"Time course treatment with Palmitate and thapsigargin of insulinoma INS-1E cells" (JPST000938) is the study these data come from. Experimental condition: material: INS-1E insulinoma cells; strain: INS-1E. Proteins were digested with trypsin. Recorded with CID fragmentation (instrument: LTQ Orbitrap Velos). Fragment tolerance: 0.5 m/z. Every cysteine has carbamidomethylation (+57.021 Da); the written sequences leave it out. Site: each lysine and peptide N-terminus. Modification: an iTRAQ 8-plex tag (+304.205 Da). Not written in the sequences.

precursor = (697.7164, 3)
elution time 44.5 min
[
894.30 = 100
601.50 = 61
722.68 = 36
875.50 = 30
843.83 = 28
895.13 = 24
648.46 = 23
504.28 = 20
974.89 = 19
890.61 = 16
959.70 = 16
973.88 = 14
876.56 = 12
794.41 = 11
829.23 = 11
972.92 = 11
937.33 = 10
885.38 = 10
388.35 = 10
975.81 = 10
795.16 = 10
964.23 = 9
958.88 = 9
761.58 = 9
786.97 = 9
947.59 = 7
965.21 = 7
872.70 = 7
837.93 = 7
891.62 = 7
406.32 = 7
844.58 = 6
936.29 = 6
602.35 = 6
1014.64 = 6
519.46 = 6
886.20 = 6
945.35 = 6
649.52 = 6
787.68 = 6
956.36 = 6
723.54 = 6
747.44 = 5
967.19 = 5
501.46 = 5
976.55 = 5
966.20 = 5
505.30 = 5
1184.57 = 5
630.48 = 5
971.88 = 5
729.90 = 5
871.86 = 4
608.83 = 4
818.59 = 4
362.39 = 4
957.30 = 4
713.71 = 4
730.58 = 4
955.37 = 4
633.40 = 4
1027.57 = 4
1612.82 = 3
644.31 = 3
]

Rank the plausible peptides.
TIEIEGLRGANESLER
Confidence: 99%

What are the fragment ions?
b1 = 406.32, b2-H2O = 501.46, y4 = 504.28, y4 iso1 = 505.30, b2 = 519.46, y11 2+ = 601.50, b8 2+ = 608.83, b3-H2O = 630.48, y5 = 633.40, b3 = 648.46, b3 iso1 = 649.52, y13 2+ = 722.68, b11 2+ = 729.90, y6 = 747.44, b4 = 761.58, y14 2+ = 786.97, b12 2+ = 794.41, y7 = 818.59, b13-H2O 2+ = 829.23, b13 2+ = 837.93, y15 2+ = 843.83, y8 = 875.50, y8 iso1 = 876.56, b5 = 890.61, b5 iso1 = 891.62, b14 2+ = 894.30, b6 = 947.59, b15 2+ = 958.88

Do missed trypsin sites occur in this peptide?
1 missed: after R8.